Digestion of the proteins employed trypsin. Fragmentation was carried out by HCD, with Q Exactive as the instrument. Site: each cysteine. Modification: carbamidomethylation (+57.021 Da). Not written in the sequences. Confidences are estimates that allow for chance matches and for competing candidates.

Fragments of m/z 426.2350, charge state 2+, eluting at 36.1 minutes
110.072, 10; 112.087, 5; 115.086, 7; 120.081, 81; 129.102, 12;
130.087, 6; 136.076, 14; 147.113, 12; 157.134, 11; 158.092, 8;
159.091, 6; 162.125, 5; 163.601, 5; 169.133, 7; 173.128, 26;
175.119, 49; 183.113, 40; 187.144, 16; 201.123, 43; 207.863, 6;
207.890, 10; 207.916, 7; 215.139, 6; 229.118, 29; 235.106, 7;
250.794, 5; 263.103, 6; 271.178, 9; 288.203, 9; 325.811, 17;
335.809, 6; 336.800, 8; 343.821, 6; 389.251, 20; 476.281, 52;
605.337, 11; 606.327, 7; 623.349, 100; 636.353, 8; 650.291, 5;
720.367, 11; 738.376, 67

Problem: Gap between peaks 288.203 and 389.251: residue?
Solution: Gap: 101.048 | Match: threonine (T) | Residue mass: 101.048

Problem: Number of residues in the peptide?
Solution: Peptide length = 7 residues.

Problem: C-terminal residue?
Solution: R, arginine.

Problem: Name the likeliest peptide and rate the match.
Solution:
- LDFSTLR | 99%

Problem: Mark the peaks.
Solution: y5 = 623.349 | imm(F) = 120.081 | y6 = 738.376 | y4 = 476.281 | y1 = 175.119 | a2 = 201.123 | b2 = 229.118 | y3 = 389.251 | int TL-CO = 187.144 | y5-H2O = 605.337 | y6-H2O = 720.367 | y2-NH3 = 271.178 | y2 = 288.203 | y1-NH3 = 158.092 | int FS = 235.106 | y5-NH3 = 606.327 | int TL = 215.139 | int DF = 263.103 | imm(R-NH3) = 112.087

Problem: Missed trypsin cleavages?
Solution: Missed cleavages: none.

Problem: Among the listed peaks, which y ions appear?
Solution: y1, y2, y3, y4, y5 and y6.